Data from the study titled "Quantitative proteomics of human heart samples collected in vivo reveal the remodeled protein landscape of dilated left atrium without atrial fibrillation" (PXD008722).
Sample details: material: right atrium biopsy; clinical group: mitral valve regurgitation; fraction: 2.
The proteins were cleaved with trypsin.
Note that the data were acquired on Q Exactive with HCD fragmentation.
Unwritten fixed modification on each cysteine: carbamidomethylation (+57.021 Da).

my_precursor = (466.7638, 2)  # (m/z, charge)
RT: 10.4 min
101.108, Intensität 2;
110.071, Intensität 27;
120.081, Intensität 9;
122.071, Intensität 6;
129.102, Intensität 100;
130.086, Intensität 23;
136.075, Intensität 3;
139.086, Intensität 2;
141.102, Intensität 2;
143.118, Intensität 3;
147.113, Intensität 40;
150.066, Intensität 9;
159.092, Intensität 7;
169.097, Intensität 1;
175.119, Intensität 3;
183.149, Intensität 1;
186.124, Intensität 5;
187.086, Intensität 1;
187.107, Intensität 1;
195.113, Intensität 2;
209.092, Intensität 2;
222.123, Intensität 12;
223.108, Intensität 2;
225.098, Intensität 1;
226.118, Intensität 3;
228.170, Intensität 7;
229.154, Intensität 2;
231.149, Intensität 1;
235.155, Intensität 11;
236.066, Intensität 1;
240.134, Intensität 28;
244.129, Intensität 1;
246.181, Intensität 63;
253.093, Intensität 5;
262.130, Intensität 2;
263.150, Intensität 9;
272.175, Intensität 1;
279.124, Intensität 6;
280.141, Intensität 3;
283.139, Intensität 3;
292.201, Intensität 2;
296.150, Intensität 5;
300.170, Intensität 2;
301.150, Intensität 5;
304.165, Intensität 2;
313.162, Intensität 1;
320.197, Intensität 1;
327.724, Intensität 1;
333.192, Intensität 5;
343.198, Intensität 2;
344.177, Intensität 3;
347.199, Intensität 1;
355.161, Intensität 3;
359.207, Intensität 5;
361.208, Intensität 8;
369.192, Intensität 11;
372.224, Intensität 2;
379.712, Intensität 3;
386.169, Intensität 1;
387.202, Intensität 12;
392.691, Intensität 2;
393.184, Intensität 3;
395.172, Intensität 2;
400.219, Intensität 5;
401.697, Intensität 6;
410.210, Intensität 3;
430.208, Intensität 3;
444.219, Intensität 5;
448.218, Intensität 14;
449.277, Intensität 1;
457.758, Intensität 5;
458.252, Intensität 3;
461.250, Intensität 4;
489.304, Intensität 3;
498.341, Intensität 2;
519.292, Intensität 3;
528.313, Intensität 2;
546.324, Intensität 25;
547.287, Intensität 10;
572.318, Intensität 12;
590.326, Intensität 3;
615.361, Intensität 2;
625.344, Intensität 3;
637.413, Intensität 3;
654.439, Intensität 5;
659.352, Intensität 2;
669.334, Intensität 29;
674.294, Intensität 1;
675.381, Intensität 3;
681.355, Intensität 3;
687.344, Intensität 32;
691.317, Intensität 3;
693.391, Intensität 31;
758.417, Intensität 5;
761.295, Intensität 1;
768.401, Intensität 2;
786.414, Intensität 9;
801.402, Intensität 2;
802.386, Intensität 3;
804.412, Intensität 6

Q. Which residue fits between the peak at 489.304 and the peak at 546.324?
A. The spacing of 57.020 matches glycine (G), whose residue mass is 57.021.

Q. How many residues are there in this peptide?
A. Length: 8 residues.

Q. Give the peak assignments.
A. 147.113 is y1 +K; 246.181 is y2 +V; 361.208 is y3 +D; 489.304 is y4 +K; 546.324 is y5 +G; 693.391 is y6 +F; 347.199 is y6²⁺; 240.134 is b2 +(pyro)-QK; 387.202 is b3 +F; 444.219 is b4 +G; 572.318 is b5 +K; 687.344 is b6 +D; 344.177 is b6²⁺; 786.414 is b7 +V; 129.102 is y1-H2O; 130.086 is y1-NH3; 228.170 is y2-H2O; 229.154 is y2-NH3; 343.198 is y3-H2O; 528.313 is y5-H2O; 675.381 is y6-H2O; 222.123 is b2-H2O; 223.108 is b2-NH3; 369.192 is b3-H2O; 669.334 is b6-H2O; 768.401 is b7-H2O; 359.207 is a3; 659.352 is a6; 758.417 is a7; 457.758 is prec-H2O²⁺; 458.252 is prec-NH3²⁺; 186.124 is int GK; 244.129 is int KD; 301.150 is int GKD; 333.192 is int KFG; 400.219 is int GKDV; 448.218 is int FGKD; 101.108 is imm K; 120.081 is imm F

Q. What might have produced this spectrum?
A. (pyro)-QKFGKDVK
P(correct): 99%
Could also be: none

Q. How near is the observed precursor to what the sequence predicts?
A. A theoretical m/z of 466.7636 puts the error at +0.4 ppm.

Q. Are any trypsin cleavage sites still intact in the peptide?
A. 2 missed, following K2 and K5.